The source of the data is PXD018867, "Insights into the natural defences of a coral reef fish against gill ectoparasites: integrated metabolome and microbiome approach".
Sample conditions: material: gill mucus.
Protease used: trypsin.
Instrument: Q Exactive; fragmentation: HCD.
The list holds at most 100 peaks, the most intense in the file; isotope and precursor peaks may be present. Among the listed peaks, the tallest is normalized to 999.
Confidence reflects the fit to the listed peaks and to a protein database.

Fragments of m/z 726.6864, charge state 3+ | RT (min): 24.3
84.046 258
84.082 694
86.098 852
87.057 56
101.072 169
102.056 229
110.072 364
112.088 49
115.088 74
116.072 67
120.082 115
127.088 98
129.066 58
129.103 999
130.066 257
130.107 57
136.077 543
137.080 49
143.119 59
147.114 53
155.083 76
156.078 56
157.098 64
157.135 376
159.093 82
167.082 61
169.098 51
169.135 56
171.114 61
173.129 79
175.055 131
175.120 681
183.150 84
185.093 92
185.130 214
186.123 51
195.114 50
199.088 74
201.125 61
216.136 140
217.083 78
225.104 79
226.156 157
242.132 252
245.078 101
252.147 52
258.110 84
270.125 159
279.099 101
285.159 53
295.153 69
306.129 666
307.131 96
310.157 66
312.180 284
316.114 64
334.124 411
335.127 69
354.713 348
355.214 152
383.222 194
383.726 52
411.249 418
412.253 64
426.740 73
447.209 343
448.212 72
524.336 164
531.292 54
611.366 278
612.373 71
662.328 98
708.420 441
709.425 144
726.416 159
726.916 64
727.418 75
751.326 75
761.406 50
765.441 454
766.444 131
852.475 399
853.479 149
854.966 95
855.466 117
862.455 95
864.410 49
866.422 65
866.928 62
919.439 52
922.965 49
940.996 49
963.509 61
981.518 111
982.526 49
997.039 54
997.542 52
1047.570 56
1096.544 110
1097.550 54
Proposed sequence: M[+15.9949]WISKQEYDESGPSIVHR [fairly high, 90%]; or MW[+15.9949]ISKQEYDESGPSIVHR [very low, 5%]
Too few site-determining ions to place the modification firmly.
Molecular formula: C95H144N26O31S
Precursor error: +7.4 ppm
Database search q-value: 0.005
Neutral mass: 2177.037 Da
Termini: one end was not made by the enzyme
Ions assigned (first sequence): 175.120 (y1) | 312.180 (y2) | 411.249 (y3) | 524.336 (y4) | 611.366 (y5) | 708.420 (y6) | 354.713 (y6²⁺) | 765.441 (y7) | 383.222 (y7²⁺) | 852.475 (y8) | 426.740 (y8²⁺) | 981.518 (y9) | 1096.544 (y10) | 866.422 (y15²⁺) | 922.965 (y16²⁺) | 334.124 (b2) | 447.209 (b3) | 919.439 (b7) | 295.153 (y2-NH3) | 963.509 (y9-H2O) | 270.125 (b2-CH4SO) | 316.114 (b2-H2O) | 306.129 (a2) | 127.088 (internal-GP-CO) | 155.083 (internal-GP) | 157.098 (internal-PS-CO) | 167.082 (internal-PS-H2O) | 173.129 (internal-IS-CO) | 185.093 (internal-PS) | 201.125 (internal-IS) | 216.136 (internal-SK) | 217.083 (internal-ES) | 245.078 (internal-DE) | 258.110 (internal-QE) | 279.099 (internal-YD) | 84.046 (immonium E-H2O) | 84.082 (immonium K-NH3) | 86.098 (immonium L/I) | 101.072 (immonium Q) | 102.056 (immonium E) | 110.072 (immonium H) | 112.088 (immonium R-NH3) | 136.077 (immonium Y) | 159.093 (immonium W) | 137.080 (immonium Y isotope) | 307.131 (a2 isotope) | 335.127 (b2 isotope) | 355.214 (y6²⁺ isotope) | 383.726 (y7²⁺ isotope) | 412.253 (y3 isotope) | 448.212 (b3 isotope) | 612.373 (y5 isotope) | 709.425 (y6 isotope) | 766.444 (y7 isotope) | 853.479 (y8 isotope) | 866.928 (y15²⁺ isotope) | 982.526 (y9 isotope) | 1097.550 (y10 isotope)